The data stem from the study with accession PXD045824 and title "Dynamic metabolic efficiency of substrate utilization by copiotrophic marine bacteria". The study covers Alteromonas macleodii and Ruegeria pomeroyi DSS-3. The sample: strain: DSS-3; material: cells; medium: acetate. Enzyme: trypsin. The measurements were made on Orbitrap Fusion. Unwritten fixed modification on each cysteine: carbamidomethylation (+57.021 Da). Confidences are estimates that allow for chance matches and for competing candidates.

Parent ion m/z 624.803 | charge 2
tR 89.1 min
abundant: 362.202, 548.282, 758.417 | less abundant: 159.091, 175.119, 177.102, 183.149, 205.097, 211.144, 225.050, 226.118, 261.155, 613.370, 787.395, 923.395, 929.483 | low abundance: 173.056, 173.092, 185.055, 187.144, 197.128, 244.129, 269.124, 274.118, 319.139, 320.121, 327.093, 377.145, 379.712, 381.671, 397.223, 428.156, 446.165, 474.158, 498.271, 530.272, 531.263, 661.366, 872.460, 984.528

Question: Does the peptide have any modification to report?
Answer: No reportable modification.

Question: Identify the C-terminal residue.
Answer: K, that is, lysine.

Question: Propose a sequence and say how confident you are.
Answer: DGFGNPIWTNK
Confidence in the match: confident, 99%

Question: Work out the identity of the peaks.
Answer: 758.42: y6, 548.28: y4, 362.20: y3, 261.16: y2, 929.48: y8, 183.15: PI-CO internal, 211.14: PI internal, 159.09: Imm-W, 205.10: GF internal, 177.10: GF-CO internal, 397.22: PIW internal, 320.12: b3, 872.46: y7, 244.13: y2-NH3, 498.27: PIWT internal, 530.27: y4-H2O, 661.37: y5, 379.71: y6(2+), 173.06: b2, 319.14: FGN internal, 377.15: b4, 269.12: GNP internal, 474.16: b5-NH3

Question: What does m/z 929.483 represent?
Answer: Peak m/z 929.483 -> y8: the last 8 residues (GNPIWTNK), charge 1+.

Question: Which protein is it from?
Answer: BNR/Asp-box repeat domain protein (SPO2210, Q5LRB9, Ruegeria pomeroyi), residues 646 to 656.

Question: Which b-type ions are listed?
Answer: b2, b3 and b4.

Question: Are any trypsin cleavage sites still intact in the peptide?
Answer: No, none.